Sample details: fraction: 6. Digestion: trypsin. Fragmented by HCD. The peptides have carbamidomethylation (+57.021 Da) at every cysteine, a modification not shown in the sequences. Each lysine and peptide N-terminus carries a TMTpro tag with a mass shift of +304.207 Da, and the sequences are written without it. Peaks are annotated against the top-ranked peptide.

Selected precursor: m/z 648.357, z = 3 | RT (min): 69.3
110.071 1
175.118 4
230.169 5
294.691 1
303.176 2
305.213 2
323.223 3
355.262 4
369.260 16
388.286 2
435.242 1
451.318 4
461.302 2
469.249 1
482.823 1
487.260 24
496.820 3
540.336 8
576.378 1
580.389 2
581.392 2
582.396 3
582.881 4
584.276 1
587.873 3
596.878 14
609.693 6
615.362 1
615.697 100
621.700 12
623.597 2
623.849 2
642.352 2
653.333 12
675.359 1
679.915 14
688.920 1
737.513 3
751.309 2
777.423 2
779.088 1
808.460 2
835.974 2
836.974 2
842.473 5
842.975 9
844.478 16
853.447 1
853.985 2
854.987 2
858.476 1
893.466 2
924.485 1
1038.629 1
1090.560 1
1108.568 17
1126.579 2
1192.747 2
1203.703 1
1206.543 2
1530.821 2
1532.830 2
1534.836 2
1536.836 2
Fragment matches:
y1 175.118
y3 303.176
intact tag 305.213
b1^2 369.260
b3^2 461.302
y5-H2O 469.249
y5 487.260
b4^2 496.820
b5^2 540.336
b6-H2O^2 587.873
b6^2 596.878
p-H3PO4^3 615.697
p-H2O^3 642.352
y7-H3PO4 653.333
b8-H3PO4^2 679.915
b1 737.513
y7 751.309
b9^2 777.423
y9-H3PO4 853.447
y10-H3PO4 924.485
y12-H3PO4 1108.568
b6 1192.747
y12 1206.543
b9-NH3 1536.836
Peptide candidates:
1. KPSASLPS(+79.97)PSGAR | secure
Modifications: phosphorylation on S8 | Theoretical neutral mass: 1942.0534 Da | Share of listed intensity explained: 67% | Order not shown by the fragments: P2-S3, P7-S8, G11-A12